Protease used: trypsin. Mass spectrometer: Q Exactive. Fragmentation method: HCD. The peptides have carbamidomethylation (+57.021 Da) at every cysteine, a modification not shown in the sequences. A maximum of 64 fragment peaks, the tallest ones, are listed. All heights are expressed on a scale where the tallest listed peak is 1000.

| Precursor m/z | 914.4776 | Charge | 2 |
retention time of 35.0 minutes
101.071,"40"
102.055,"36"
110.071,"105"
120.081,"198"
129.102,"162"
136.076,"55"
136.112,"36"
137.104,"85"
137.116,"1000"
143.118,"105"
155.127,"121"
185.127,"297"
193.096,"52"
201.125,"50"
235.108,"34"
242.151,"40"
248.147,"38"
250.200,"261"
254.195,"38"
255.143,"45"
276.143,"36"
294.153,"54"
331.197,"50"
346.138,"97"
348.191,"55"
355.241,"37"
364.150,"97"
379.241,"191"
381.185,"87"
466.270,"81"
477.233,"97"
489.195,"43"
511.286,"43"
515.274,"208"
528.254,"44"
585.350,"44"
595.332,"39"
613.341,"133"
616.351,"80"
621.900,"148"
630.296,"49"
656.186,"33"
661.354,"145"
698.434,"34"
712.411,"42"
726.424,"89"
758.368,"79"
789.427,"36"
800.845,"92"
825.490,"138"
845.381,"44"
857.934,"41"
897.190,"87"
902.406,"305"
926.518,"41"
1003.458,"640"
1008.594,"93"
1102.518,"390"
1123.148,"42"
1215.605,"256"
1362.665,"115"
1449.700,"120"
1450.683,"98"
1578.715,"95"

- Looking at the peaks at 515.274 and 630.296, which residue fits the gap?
  Peak-to-peak difference 115.022; matches aspartate (D), residue mass 115.027.

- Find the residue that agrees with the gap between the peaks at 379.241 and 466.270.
  gap=87.029; residue=serine (S); residue mass=87.032

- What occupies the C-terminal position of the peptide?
  Lysine, written K.

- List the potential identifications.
  LK[Label:13C(6)15N(2)]ESFLVTGSQDCTVK[Label:13C(6)15N(2)]
P(correct): 0.99

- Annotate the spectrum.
  imm. Q at 101.071 | imm. E at 102.055 | imm. F at 120.081 | y1-H2O at 137.116 | y1 at 155.127 | int(SF) at 235.108 | b2 at 250.200 | y2 at 254.195 | int(ESF-H2O) at 346.138 | int(SFL) at 348.191 | y3 at 355.241 | int(ESF) at 364.150 | b3 at 379.241 | b4 at 466.270 | int(ESFL) at 477.233 | y4 at 515.274 | b5-H2O at 595.332 | b5 at 613.341 | y5 at 630.296 | b6 at 726.424 | y6 at 758.368 | b7 at 825.490 | y7 at 845.381 | y15^2 at 857.934 | y8 at 902.406 | y9 at 1003.458 | y10 at 1102.518 | y11 at 1215.605 | y12 at 1362.665 | y13 at 1449.700